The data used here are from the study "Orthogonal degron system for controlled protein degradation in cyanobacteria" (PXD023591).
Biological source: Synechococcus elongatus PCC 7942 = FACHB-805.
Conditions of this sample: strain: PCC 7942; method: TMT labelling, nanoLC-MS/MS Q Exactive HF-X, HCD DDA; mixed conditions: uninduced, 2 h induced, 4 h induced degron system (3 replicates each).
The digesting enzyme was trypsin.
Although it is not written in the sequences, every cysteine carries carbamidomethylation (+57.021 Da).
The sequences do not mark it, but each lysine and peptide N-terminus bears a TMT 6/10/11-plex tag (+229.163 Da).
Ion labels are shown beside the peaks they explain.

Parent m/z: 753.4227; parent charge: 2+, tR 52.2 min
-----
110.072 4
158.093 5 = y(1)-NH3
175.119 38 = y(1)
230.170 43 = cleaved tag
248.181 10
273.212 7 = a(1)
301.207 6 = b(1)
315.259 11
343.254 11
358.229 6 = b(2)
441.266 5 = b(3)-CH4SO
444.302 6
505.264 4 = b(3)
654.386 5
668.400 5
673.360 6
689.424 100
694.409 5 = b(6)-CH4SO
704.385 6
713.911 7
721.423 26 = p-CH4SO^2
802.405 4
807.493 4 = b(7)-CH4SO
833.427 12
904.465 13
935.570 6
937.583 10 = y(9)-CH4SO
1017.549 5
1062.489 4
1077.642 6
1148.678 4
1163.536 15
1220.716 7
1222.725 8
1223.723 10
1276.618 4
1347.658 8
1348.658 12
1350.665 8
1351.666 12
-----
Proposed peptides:
#1 AGM(ox)PVGLM(ox)VTLR, 0.90
Chemical formula: C62[13C]4H117N16[15N]O18S2
Explained intensity: 34%
Backbone bonds with an ion: 4 of 11
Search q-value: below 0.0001
Organism: Synechococcus elongatus
Neutral mass: 1504.831 Da
Residues the ladder does not order: P4-L11